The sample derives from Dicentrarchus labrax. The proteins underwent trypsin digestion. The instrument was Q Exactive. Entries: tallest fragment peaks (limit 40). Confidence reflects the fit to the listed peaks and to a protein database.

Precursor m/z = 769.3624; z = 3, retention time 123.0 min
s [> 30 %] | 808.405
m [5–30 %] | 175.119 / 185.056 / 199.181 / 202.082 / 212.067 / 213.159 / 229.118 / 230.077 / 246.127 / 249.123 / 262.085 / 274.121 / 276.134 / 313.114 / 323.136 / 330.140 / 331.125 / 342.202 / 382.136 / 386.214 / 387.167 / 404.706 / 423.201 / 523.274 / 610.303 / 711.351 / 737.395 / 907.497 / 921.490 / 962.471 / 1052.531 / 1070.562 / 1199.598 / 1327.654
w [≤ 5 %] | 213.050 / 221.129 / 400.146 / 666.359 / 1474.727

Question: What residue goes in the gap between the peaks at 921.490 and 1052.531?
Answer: With a residue mass of 131.040, methionine (M) matches the gap of 131.041.

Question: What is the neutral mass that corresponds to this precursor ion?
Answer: 2305.065 Da, calculated as (m/z − 1.00728) × 3.

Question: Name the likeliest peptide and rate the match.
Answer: DNTC(cam)IVEFQFMLPTSHPNR, probability 0.99

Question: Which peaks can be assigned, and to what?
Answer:
y1	175.119
y3	386.214
y4	523.274
y5	610.303
y6	711.351
y7	808.405
y7(2+)	404.706
y8	921.490
y9	1052.531
y10	1199.598
y11	1327.654
y12	1474.727
b2	230.077
b3	331.125
b2-H2O	212.067
b2-NH3	213.050
b3-H2O	313.114
a2	202.082
IV internal	213.159
VE internal	229.118
C(cam)I-CO internal	246.127
TC(cam) internal	262.085
C(cam)I internal	274.121
FQ internal	276.134
IVE internal	342.202
FQF internal	423.201

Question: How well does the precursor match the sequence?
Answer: With a calculated m/z of 769.3613, the error comes to +1.5 ppm.

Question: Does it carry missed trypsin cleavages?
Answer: The peptide contains none.

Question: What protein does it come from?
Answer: acetyl-CoA carboxylase (acaca, A0A8C4HG19), residues 1211 to 1229.